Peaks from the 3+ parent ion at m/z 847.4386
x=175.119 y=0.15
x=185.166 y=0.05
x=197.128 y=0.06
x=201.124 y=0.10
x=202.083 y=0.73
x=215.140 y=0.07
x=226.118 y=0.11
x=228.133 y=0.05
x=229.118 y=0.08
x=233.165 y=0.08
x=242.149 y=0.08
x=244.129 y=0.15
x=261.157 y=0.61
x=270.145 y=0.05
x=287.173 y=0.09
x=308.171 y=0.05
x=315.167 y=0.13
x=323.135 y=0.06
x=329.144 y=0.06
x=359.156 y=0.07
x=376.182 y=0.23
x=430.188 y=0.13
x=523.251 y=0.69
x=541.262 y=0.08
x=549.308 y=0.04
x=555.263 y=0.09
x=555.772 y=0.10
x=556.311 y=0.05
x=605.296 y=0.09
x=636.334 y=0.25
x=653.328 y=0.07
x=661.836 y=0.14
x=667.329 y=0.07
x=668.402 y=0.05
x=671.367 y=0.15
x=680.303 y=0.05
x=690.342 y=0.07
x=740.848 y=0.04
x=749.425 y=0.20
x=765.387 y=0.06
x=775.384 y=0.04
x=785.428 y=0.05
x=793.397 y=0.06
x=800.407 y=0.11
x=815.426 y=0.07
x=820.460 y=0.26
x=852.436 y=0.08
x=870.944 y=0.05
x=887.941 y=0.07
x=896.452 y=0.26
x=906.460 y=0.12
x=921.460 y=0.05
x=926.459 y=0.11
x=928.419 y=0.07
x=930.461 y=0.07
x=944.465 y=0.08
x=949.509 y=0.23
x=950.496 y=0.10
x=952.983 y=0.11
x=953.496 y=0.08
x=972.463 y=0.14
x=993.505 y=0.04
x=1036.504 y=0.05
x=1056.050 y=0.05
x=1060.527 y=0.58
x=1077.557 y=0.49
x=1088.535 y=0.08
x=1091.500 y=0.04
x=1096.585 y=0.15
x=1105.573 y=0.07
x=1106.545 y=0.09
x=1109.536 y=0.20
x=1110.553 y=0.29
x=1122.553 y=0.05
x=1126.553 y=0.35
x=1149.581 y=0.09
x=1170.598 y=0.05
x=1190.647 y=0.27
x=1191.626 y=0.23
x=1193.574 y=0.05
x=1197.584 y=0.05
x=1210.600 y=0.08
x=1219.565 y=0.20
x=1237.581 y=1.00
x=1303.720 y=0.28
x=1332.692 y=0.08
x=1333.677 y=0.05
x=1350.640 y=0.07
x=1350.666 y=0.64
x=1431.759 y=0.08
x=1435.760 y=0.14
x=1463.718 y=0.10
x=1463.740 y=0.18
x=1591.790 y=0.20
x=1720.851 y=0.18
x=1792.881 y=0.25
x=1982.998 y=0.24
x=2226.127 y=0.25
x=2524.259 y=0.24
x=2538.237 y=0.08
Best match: SNIDKLEGDHQLIQEALIFDNK (prob. 99%)
Modified residues: none
Error: +0.8 ppm
Bond coverage: 19 of 21
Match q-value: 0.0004
Organism: Danio rerio
Observed mass: 2539.294 Da
Peak identities: int(ID-CO) (201.124); b2 (202.083); int(NI) (228.133); int(ID) (229.118); int(QL) (242.149); y2-NH3 (244.129); y2 (261.157); a3 (287.173); b3 (315.167); int(QEA) (329.144); y3-NH3 (359.156); y3 (376.182); b4 (430.188); y4 (523.251); b5-NH3 (541.262); b10^2 (555.263); y5 (636.334); b12-NH3^2 (667.329); b6 (671.367); y6 (749.425); b7 (800.407); y7 (820.460); y15^2 (870.944); b16-NH3^2 (887.941); b16^2 (896.452); y16-H2O^2 (926.459); b17-NH3^2 (944.465); y8 (949.509); b17^2 (952.983); b9 (972.463); y18^2 (1056.050); y9-NH3 (1060.527); y9 (1077.557); b10-H2O (1091.500); b10 (1109.536); y10 (1190.647); b21^2 (1197.584); b11-H2O (1219.565); b11 (1237.581); y11 (1303.720); b12 (1350.666); y12 (1431.759); a13 (1435.760); b13 (1463.740); b14 (1591.790); b15 (1720.851); y17 (1982.998); y19 (2226.127)

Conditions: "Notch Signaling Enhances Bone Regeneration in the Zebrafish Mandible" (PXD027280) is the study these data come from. Species sampled: Danio rerio. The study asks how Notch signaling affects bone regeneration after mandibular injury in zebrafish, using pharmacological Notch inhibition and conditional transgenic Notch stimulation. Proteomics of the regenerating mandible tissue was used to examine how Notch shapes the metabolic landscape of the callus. Conditions of this sample: material: regenerating mandible tissue. The protease here was trypsin. The instrument was Q Exactive HF. Processing: isotope clusters collapsed and converted to charge 1; other peaks left as measured.